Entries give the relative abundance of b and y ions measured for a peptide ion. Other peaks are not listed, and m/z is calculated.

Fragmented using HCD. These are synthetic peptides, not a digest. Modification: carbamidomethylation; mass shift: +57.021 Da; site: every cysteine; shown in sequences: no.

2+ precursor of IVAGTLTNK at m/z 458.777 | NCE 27
803.462 = 15 y8; 704.394 = 100 y7; 633.357 = 14 y6; 576.335 = 2 y5; 475.287 = 2 y4; 402.235 = 1 y8^2; 362.203 = 4 y3; 284.197 = 3 b3;
261.156 = 3 y2; 213.160 = 28 b2; 147.113 = 4 y1

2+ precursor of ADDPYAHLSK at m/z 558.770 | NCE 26
1045.495 = 4 y9; 970.427 = 5 b9; 930.468 = 18 y8; 883.394 = 7 b8; 815.441 = 69 y7; 770.310 = 5 b7; 718.388 = 19 y6; 633.251 = 4 b6;
562.214 = 3 b5; 555.325 = 19 y5; 523.251 = 15 y9^2; 484.288 = 14 y4; 465.738 = 82 y8^2; 408.224 = 100 y7^2; 399.151 = 4 b4; 359.698 = 2 y6^2;
347.229 = 7 y3; 302.098 = 35 b3; 234.145 = 13 y2; 187.071 = 27 b2; 147.113 = 7 y1

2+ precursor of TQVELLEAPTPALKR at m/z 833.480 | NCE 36
1436.847 = 19 y13; 1337.779 = 25 y12; 1208.736 = 30 y11; 1095.652 = 63 y10; 982.568 = 71 y9; 853.525 = 71 y8; 782.488 = 85 y7; 584.388 = 10 y5;
571.309 = 7 b5; 458.225 = 22 b4; 329.182 = 24 b3; 230.114 = 100 b2; 175.119 = 18 y1

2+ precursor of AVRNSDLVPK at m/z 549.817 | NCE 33
952.521 = 1 b9; 855.468 = 67 b8; 756.400 = 45 b7; 643.316 = 35 b6; 378.704 = 1 b7^2; 343.234 = 3 y3; 327.214 = 1 b3; 322.162 = 1 b6^2;
244.166 = 100 y2; 171.113 = 1 b2; 147.113 = 16 y1

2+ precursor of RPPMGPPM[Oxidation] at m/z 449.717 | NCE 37
645.273 = 1 y6; 636.329 = 12 b6; 539.276 = 100 b5; 482.254 = 7 b4; 417.180 = 2 y4; 367.194 = 4 b7^2; 360.159 = 10 y3; 351.214 = 2 b3;
318.668 = 12 b6^2; 270.142 = 6 b5^2; 263.106 = 28 y2; 254.161 = 9 b2; 241.631 = 1 b4^2; 166.053 = 11 y1

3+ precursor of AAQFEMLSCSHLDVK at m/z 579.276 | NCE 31
1318.613 = 4 y11; 1189.570 = 22 y10; 1058.530 = 37 y9; 945.446 = 95 y8; 858.414 = 28 y7; 733.344 = 27 y12^2; 698.383 = 21 y6; 659.810 = 16 y11^2;
611.351 = 13 y5; 595.289 = 25 y10^2; 547.251 = 4 b5; 529.769 = 38 y9^2; 474.292 = 16 y4; 473.227 = 23 y8^2; 429.711 = 6 y7^2; 418.208 = 4 b4;
361.208 = 17 y3; 271.140 = 33 b3; 246.181 = 100 y2; 147.113 = 48 y1; 143.081 = 44 b2

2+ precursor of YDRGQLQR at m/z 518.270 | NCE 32
861.421 = 25 b7; 733.363 = 15 b6; 620.279 = 9 b5; 601.342 = 24 y5; 544.320 = 3 y4; 492.220 = 3 b4; 436.738 = 5 y7^2; 435.199 = 8 b3;
431.214 = 2 b7^2; 416.262 = 5 y3; 379.225 = 100 y6^2; 303.178 = 5 y2; 279.098 = 5 b2; 175.119 = 33 y1